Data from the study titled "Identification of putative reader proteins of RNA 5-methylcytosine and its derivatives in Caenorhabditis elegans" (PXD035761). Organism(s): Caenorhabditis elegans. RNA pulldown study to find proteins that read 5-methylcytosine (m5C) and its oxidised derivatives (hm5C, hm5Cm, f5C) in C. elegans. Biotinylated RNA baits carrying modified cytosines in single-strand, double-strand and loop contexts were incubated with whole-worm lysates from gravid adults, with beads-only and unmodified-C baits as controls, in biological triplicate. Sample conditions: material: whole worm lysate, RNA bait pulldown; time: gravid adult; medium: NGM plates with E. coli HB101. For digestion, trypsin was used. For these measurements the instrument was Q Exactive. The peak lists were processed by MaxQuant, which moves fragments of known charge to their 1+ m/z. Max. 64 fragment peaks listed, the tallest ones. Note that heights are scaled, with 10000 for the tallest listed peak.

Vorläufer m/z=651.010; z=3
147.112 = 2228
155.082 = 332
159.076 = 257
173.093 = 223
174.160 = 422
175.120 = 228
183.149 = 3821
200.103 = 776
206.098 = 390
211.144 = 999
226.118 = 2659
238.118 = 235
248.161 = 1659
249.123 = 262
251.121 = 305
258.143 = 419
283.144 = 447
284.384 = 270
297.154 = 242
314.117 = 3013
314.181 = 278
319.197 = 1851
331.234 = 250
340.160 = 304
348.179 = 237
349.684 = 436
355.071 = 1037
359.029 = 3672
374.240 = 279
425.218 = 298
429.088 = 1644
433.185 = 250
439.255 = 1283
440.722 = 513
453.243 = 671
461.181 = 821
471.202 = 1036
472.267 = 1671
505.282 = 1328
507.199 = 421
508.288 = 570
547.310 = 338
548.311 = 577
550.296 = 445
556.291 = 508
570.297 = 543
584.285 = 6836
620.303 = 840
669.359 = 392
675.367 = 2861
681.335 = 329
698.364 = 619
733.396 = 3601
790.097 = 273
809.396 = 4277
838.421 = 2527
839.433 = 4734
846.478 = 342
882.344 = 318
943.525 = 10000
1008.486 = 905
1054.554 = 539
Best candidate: LPQNMPQAQPIIDMVQK
Estimated confidence: 99%
Modifications: none | Monoisotopic mass: 1950.0067 Da | Matched intensity: 62% | Bond coverage: 12 of 16 | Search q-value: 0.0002 | Source protein: Poly(U)-binding-splicing factor rnp-6 (rnp-6, Q9N3S4) | Taxon: Caenorhabditis elegans | Residues whose order the peaks leave open: L1-P2, Q3-N4, A8-Q9, V15-Q16
Fragment annotation:
147.112 = 2228 "y1"
155.082 = 332 "?"
159.076 = 257 "?"
173.093 = 223 "?"
174.160 = 422 "?"
175.120 = 228 "?"
183.149 = 3821 "a2"
200.103 = 776 "internal QA"
206.098 = 390 "?"
211.144 = 999 "b2"
226.118 = 2659 "internal PQ"
238.118 = 235 "?"
248.161 = 1659 "?"
249.123 = 262 "?"
251.121 = 305 "?"
258.143 = 419 "y2-NH3"
283.144 = 447 "?"
284.384 = 270 "?"
297.154 = 242 "internal PQA"
314.117 = 3013 "?"
314.181 = 278 "?"
319.197 = 1851 "?"
331.234 = 250 "?"
340.160 = 304 "internal PQN"
348.179 = 237 "?"
349.684 = 436 "?"
355.071 = 1037 "?"
359.029 = 3672 "?"
374.240 = 279 "y3"
425.218 = 298 "?"
429.088 = 1644 "?"
433.185 = 250 "?"
439.255 = 1283 "internal PIID"
440.722 = 513 "?"
453.243 = 671 "b4"
461.181 = 821 "?"
471.202 = 1036 "internal PQNM"
472.267 = 1671 "y8++"
505.282 = 1328 "y4"
507.199 = 421 "?"
508.288 = 570 "?"
547.310 = 338 "?"
548.311 = 577 "?"
550.296 = 445 "?"
556.291 = 508 "a5"
570.297 = 543 "internal PIIDM"
584.285 = 6836 "b5"
620.303 = 840 "y5"
669.359 = 392 "internal PIIDMV"
675.367 = 2861 "y12-H2O++"
681.335 = 329 "b6"
698.364 = 619 "?"
733.396 = 3601 "y6"
790.097 = 273 "?"
809.396 = 4277 "b7"
838.421 = 2527 "?"
839.433 = 4734 "?"
846.478 = 342 "y7"
882.344 = 318 "?"
943.525 = 10000 "y8"
1008.486 = 905 "b9"
1054.554 = 539 "y9-NH3"